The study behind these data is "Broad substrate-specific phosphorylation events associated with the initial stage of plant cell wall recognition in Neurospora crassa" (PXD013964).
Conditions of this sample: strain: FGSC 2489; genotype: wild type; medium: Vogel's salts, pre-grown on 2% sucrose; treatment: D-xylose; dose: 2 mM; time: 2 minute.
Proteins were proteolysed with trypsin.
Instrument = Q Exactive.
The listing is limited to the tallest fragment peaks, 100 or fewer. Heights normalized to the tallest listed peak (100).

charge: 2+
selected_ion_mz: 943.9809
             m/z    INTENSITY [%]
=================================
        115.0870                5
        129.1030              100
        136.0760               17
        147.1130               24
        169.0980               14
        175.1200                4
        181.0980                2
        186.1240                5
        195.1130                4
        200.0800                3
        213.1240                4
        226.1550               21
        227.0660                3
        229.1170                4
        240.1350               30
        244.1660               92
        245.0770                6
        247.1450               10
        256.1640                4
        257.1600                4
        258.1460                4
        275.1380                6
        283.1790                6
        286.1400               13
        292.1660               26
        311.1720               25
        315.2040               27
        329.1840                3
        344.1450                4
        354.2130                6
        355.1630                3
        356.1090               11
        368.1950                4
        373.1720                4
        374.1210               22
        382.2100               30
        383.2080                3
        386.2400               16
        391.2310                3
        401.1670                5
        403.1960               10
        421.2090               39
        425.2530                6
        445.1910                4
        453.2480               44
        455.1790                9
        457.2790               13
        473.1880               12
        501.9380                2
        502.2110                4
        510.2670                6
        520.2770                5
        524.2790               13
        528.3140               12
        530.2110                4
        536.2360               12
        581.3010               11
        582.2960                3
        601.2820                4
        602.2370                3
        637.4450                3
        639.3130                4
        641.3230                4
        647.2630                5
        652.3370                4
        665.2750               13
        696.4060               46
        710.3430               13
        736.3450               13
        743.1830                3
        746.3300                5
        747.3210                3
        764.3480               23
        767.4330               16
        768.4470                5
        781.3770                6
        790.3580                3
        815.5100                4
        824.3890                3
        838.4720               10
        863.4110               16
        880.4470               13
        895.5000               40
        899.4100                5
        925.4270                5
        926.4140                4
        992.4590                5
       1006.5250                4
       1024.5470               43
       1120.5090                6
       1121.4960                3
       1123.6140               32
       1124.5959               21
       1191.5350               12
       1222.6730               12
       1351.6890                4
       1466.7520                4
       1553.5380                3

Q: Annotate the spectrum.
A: y1 (147.11), y2 (244.17), y3 (315.20), y4 (386.24), y5 (457.28), y6 (528.31), y8 (696.41), y10 (838.47), y11 (895.50), y12 (1024.55), y13 (1123.61), y14 (1222.67), y16 (1466.75), b2 (292.17), b3 (421.21), b4 (536.24), b5 (665.28), b6 (764.35), b7 (863.41), b8 (992.46), b10 (1120.51), y1-H2O (129.10), y2-H2O (226.16), y12-H2O (1006.53), b2-NH3 (275.14), b3-H2O (403.20), b5-H2O (647.26), b6-H2O (746.33), b6-NH3 (747.32), int. AP (169.10), int. ED-H2O (227.07), int. EV (229.12), int. AAP (240.14), int. ED (245.08), int. KE (258.15), int. VEG (286.14), int. AAPA (311.17), int. DEV (344.15), int. KED-H2O (355.16), int. EDE-H2O (356.11), int. KED (373.17), int. EDE (374.12), int. PAAAA (382.21), int. PAAAAA (453.25), int. EDEV (473.19), Y immonium (136.08)

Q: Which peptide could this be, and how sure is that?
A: {"YKEDEVVEGAAPAAAAAPK": 0.99}